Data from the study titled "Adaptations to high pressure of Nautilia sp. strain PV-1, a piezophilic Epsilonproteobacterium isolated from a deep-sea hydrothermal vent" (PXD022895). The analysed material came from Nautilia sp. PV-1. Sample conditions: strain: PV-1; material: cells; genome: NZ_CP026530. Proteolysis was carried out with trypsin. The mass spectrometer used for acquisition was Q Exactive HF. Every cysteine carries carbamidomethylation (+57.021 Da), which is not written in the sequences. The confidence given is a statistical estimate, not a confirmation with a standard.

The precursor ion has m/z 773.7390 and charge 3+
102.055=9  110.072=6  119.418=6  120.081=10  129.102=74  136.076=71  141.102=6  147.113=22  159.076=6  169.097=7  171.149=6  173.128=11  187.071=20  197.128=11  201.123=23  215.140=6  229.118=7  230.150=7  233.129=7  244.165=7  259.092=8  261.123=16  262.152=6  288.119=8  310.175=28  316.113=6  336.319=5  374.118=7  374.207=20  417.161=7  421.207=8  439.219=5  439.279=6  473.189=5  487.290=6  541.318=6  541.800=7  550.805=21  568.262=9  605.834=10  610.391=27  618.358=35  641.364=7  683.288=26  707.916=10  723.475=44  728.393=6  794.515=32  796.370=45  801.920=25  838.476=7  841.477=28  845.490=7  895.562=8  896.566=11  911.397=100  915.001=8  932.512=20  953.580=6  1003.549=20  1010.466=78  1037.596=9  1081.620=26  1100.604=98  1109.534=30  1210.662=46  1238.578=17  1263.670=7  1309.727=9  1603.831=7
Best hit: KPVVSVLATGEEVVDLDEEYK (confidence 0.99)
PTMs: none
Backbone bonds with an ion: 14 of 20
Source protein: Molybdopterin molybdenumtransferase (NAMH_0104, B9L7D3)
Residues: 171-191
Neutral mass: 2318.195 Da
Residues the ladder does not order: K1-V6, G10-E11
Peak assignments:
m/z 147.113: y1
m/z 310.175: y2
m/z 439.219: y3
m/z 568.262: y4
m/z 683.288: y5
m/z 796.370: y6
m/z 911.397: y7
m/z 1010.466: y8
m/z 1109.534: y9
m/z 1238.578: y10
m/z 610.391: b6
m/z 723.475: b7
m/z 794.515: b8
m/z 895.562: b9
m/z 1081.620: b11
m/z 541.318: b11^2
m/z 1210.662: b12
m/z 605.834: b12^2
m/z 1309.727: b13
m/z 129.102: y1-H2O
m/z 421.207: y3-H2O
m/z 439.279: b9-H2O^2
m/z 159.076: internal TG
m/z 187.071: internal GE
m/z 197.128: internal PV
m/z 201.123: internal EV-CO
m/z 229.118: internal EV
m/z 259.092: internal EE
m/z 288.119: internal TGE
m/z 316.113: internal GEE
m/z 374.118: internal DEE
m/z 417.161: internal TGEE
m/z 473.189: internal DLDE
m/z 102.055: imm(E)
m/z 136.076: imm(Y)